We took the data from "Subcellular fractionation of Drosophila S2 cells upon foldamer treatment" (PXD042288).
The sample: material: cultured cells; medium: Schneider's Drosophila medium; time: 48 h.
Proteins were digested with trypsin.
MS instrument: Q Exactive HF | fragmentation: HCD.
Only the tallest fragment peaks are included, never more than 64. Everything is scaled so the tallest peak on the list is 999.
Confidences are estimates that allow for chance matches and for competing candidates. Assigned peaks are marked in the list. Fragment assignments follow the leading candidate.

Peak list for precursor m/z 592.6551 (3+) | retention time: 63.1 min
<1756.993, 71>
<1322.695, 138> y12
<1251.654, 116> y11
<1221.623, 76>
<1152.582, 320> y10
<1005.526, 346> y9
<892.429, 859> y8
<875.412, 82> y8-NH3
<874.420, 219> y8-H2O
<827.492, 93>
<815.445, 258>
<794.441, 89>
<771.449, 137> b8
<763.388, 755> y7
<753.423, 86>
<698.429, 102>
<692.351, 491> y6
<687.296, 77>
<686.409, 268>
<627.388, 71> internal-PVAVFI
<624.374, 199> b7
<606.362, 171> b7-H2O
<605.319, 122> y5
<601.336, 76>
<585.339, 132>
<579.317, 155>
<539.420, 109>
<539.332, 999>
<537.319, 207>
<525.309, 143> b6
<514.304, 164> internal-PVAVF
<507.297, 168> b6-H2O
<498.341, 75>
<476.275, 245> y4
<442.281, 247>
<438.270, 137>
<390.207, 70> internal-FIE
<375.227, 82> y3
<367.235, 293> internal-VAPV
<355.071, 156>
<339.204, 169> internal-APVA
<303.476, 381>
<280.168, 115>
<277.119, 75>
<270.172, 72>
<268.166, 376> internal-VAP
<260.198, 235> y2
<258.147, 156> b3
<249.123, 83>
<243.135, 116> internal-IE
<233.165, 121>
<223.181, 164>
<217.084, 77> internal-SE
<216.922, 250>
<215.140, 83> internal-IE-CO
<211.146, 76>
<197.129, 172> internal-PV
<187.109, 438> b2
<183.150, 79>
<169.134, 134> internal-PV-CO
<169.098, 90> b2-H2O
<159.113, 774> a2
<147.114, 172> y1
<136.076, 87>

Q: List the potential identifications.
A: SVAPVAVFIEASETDLK
How sure: confident

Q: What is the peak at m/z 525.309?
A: m/z 525.309 = b6; the first 6 residues (SVAPVA), charge 1+.